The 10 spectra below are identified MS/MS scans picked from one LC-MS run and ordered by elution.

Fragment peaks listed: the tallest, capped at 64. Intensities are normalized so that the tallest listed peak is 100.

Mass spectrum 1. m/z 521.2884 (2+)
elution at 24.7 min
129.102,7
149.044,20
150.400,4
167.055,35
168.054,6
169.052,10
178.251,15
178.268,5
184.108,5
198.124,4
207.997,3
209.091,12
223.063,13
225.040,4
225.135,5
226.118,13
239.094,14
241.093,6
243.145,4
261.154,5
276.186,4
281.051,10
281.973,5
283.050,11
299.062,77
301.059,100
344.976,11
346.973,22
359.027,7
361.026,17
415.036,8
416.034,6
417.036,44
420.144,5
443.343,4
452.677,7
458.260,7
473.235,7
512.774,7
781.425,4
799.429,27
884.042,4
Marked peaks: y2 (261.154); y4 (473.235); y7 (799.429); b2 (243.145); b7 (781.425); y1-18 (129.102); b2-18 (225.135); b2-17 (226.118); p-17(2+) (512.774)
Plausible peptides:
1. NKPTKPDNK [0.90]
Mods: none; Elemental formula: C44H76N14O15; Monoisotopic mass: 1040.5615 Da; Precursor mass error: +0.8 ppm; Bond coverage: 3 of 8

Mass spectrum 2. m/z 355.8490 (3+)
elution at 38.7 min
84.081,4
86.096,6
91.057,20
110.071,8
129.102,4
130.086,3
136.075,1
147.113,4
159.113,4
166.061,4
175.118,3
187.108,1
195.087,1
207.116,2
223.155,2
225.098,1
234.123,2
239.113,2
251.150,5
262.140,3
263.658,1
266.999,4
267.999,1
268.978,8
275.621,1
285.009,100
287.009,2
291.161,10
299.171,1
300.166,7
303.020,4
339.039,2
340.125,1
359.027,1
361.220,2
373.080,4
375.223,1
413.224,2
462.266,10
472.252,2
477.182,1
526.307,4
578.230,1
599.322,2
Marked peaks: y1 (147.113); y2 (262.140); y3 (375.223); b2 (239.113); b5 (578.230); y1-18 (129.102); y1-17 (130.086); imm. K-17 (84.081); imm. L/I (86.096); imm. H (110.071)
Plausible peptides:
1. THSDHIIDK [0.90]
Mods: none; Elemental formula: C45H72N14O16; Monoisotopic mass: 1064.5251 Da; Precursor mass error: +0.1 ppm; Bond coverage: 5 of 8

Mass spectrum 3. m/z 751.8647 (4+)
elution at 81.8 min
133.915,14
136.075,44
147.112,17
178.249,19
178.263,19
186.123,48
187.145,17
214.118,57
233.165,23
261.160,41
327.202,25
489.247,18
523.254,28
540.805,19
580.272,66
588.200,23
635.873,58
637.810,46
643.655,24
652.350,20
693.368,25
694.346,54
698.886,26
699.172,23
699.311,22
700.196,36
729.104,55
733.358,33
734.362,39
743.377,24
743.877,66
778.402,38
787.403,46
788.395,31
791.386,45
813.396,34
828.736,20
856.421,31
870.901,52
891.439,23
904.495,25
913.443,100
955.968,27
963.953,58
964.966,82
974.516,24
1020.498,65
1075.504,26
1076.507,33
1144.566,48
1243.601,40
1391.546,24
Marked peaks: y1 (147.112); y5 (523.254); y6 (580.272); y7 (693.368); y8 (856.421); y9 (913.443); y10 (1076.507); b2 (186.123); b12(2+) (637.810); b13(2+) (694.346); b14(2+) (743.877); b15(2+) (787.403); b19(2+) (964.966); b19(3+) (643.655); b15-18(2+) (778.402); b19-18(2+) (955.968); imm. Y (136.075)
Plausible peptides:
1. KGDAIHHGHSYAIVSPGNSYGYLGGGFDK [0.90]
Mods: none; Elemental formula: C135H194N38O41; Monoisotopic mass: 3003.4264 Da; Precursor mass error: +1.1 ppm; Bond coverage: 12 of 28

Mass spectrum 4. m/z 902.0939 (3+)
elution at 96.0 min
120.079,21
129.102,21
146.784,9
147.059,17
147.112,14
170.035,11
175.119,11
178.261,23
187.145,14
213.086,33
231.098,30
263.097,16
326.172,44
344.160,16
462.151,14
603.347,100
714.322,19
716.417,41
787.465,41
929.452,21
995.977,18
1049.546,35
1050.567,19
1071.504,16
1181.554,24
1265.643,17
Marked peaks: y1 (147.112); y5 (603.347); y6 (716.417); y7 (787.465); y9 (1049.546); y11 (1265.643); y16(2+) (929.452); b2 (231.098); y1-18 (129.102); b2-18 (213.086); b3-18 (326.172); imm. F (120.079)
Plausible peptides:
1. ETIC[+71.0371]TIDGKEYDSEFDAISQQLK [0.90]

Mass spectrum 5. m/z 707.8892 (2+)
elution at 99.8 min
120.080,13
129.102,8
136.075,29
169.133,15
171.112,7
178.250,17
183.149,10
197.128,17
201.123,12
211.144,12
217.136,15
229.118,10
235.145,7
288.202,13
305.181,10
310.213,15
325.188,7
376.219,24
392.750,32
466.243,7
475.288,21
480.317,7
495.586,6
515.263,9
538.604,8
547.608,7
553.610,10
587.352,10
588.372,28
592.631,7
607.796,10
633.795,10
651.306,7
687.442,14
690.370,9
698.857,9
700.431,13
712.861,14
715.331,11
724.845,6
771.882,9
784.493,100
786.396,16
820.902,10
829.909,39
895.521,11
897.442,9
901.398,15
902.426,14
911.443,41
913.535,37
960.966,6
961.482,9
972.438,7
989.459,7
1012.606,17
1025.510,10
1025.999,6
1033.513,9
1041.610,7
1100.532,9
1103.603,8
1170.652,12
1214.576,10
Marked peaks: y2 (288.202); y5 (587.352); y6 (700.431); y9 (1041.610); y10 (1170.652); b6 (715.331); a2 (217.136)
Plausible peptides:
1. MIENNLLAIDIR [0.90]
Mods: none; Elemental formula: C61H107N17O19S; Monoisotopic mass: 1413.7650 Da; Precursor mass error: -0.8 ppm; Bond coverage: 5 of 11

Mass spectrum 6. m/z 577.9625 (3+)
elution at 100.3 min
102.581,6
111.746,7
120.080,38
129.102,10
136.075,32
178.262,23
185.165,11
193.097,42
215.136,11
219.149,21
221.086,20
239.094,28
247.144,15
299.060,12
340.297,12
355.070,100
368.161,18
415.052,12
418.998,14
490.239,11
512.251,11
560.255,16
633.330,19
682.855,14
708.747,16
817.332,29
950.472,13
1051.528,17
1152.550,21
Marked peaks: y7 (950.472); y8 (1051.528); y9 (1152.550); y10(2+) (633.330); y11(2+) (682.855); b3 (368.161); y1-18 (129.102); a2 (193.097); imm. F (120.080); imm. Y (136.075)
Plausible peptides:
1. GYFVLTTNYLHEFK [0.90]
Mods: none; Elemental formula: C84H118N18O22; Monoisotopic mass: 1730.8668 Da; Precursor mass error: -0.7 ppm; Bond coverage: 5 of 13

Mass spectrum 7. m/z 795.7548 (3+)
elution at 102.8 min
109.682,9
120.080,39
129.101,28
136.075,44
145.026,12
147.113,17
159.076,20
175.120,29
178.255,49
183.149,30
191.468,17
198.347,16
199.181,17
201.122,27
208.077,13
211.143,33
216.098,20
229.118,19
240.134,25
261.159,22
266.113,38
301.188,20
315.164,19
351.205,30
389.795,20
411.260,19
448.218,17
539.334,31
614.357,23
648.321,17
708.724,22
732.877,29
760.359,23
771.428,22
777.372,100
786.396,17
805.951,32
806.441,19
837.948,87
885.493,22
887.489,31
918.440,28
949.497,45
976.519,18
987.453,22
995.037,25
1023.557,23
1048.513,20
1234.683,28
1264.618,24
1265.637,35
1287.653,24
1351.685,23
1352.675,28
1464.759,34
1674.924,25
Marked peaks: y1 (175.120); y7 (949.497); y10 (1264.618); y11 (1351.685); y12 (1464.759); y12(2+) (732.877); y14(2+) (837.948); y15(2+) (887.489); y17(2+) (995.037); y4-17(2+) (261.159); y7-64 (885.493); y14-64(2+) (805.951); b3-18 (266.113); a2 (159.076); PILS internal (411.260); imm. Y (136.075)
Plausible peptides:
1. EGPLSQVPILSSEVYM(ox)THIIR [0.90]
Mods: oxidation on M16; Elemental formula: C106H173N27O33S; Monoisotopic mass: 2384.2410 Da; Precursor mass error: +0.7 ppm; Bond coverage: 8 of 20

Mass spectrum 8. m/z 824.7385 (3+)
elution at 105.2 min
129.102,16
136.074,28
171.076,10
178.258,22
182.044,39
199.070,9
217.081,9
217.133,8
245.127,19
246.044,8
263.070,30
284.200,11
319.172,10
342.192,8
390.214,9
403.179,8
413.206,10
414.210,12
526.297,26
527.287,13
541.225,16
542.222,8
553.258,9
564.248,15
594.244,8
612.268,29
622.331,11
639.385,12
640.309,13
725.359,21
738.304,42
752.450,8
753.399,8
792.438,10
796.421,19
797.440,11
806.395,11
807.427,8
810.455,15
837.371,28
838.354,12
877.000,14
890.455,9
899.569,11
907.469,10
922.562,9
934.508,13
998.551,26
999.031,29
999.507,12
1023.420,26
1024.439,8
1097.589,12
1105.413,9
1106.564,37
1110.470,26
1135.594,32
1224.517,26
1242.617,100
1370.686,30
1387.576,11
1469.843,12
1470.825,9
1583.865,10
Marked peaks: y3 (319.172); y4 (390.214); y5 (564.248); y6 (738.304); y7 (837.371); y9 (1023.420); y10 (1110.470); y11 (1224.517); y12 (1387.576); b5 (526.297); b6 (639.385); b9 (922.562); y2-17 (245.127); imm. Y (136.074)
Plausible peptides:
1. AVQNIILGIYYNSGEVC[+71.0371]C[+71.0371]AGSR [0.90]

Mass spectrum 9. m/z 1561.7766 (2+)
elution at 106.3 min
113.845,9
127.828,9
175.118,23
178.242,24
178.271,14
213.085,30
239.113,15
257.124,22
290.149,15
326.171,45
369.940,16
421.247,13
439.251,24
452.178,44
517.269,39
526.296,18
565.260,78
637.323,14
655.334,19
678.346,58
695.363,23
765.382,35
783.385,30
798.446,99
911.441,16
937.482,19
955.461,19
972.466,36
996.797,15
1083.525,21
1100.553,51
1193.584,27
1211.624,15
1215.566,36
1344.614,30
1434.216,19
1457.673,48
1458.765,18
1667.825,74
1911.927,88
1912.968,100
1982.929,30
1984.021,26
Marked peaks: y1 (175.118); y2 (290.149); y4 (517.269); y7 (798.446); y9 (1100.553); y10 (1215.566); y11 (1344.614); y12 (1457.673); y14 (1667.825); y16 (1911.927); b2 (257.124); b6 (695.363); b8 (911.441); y8-17 (955.461); y9-17 (1083.525); b2-18 (239.113); b4-17 (452.178); b5-17 (565.260); b6-17 (678.346); b7-17 (765.382); b11-18 (1193.584); PD internal (213.085); PDL internal (326.171); PDLL internal (439.251)
Plausible peptides:
1. QQPDLLSEQTAPFPILEDQC[+71.0371]PALNLDR [0.90]

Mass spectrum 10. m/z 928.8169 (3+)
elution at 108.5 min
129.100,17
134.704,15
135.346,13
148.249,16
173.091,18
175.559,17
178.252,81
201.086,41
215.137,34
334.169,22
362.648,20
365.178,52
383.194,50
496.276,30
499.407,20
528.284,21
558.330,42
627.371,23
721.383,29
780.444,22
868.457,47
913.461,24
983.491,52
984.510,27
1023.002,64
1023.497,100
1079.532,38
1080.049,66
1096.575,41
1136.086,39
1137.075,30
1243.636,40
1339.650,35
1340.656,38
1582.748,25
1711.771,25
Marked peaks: y6 (558.330); y7 (721.383); y8 (868.457); y9 (983.491); y10 (1096.575); y12 (1339.650); y14 (1582.748); y18(2+) (1023.002); y19(2+) (1079.532); y20(2+) (1136.086); b2 (201.086); b6 (627.371); b4-18 (383.194); b5-18 (496.276); a2 (173.091); TL internal (215.137); y18(2+) isotope (1023.497); y12 isotope (1340.656)
Plausible peptides:
1. EAVTLLLGYLEDKDQLDFYSGGPLK [0.90]
Mods: none; Elemental formula: C128H198N28O41; Monoisotopic mass: 2783.4269 Da; Precursor mass error: +0.7 ppm; Bond coverage: 11 of 24

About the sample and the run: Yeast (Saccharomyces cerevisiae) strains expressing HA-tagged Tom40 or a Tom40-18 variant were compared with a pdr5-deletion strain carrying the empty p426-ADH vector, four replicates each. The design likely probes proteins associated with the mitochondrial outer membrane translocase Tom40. Recorded for this sample: organism: Saccharomyces cerevisiae. Enzyme: trypsin. Dissociation method: HCD.